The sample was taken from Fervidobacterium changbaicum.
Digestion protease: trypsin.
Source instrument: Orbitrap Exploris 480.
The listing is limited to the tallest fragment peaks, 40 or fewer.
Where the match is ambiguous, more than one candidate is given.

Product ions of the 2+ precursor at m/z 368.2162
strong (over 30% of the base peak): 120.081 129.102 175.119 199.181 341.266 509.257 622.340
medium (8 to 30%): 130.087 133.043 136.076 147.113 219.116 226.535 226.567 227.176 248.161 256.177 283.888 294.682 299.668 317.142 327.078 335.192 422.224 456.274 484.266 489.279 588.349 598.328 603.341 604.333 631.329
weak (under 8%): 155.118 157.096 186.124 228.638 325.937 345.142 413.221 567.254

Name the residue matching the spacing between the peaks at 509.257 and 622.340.
Taking the difference yields 113.083, in agreement with leucine or isoleucine (L/I), residue mass 113.084.

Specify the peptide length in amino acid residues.
It contains 7 residues.

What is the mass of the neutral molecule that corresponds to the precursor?
By the relation M = (m/z − 1.00728) × 2, M is 734.418 Da.

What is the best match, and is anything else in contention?
1. LLSSSTK, probability 0.99

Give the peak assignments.
147.113 = y(1)+ | 248.161 = y(2)+ | 335.192 = y(3)+ | 422.224 = y(4)+ | 509.257 = y(5)+ | 622.340 = y(6)+ | 227.176 = b(2)+ | 129.102 = y(1)-H2O+ | 130.087 = y(1)-NH3+ | 604.333 = y(6)-H2O+ | 199.181 = a(2)+

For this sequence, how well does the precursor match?
Referenced to the computed m/z of 368.2160, the error is +0.6 ppm.

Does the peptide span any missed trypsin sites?
No, none.